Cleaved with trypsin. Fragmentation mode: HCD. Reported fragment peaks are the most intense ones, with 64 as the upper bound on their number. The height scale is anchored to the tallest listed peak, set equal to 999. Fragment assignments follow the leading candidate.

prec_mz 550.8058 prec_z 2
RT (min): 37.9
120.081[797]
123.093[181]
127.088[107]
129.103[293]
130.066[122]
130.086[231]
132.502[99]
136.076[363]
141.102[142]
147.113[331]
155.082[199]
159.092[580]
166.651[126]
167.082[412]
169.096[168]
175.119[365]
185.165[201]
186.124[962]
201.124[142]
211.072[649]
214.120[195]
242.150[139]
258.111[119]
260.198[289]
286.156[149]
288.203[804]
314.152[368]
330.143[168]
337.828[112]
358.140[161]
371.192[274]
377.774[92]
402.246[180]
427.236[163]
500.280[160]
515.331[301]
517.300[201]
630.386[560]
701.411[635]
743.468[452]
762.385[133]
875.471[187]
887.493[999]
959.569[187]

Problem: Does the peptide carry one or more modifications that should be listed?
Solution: No modification to report.

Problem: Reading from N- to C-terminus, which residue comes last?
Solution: Arginine, R.

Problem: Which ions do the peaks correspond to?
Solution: W immonium = 159.092, y1 = 175.119, a2 = 186.124, b2 = 214.120, y3 = 402.246, y4 = 515.331, y5 = 701.411, y6 = 887.493

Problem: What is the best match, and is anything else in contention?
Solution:
* NVWWILNR - 0.98

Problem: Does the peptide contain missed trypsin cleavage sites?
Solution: No missed sites.

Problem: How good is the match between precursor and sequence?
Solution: Compared with the calculated m/z (550.8036), the error amounts to +3.9 ppm.

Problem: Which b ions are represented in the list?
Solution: b2.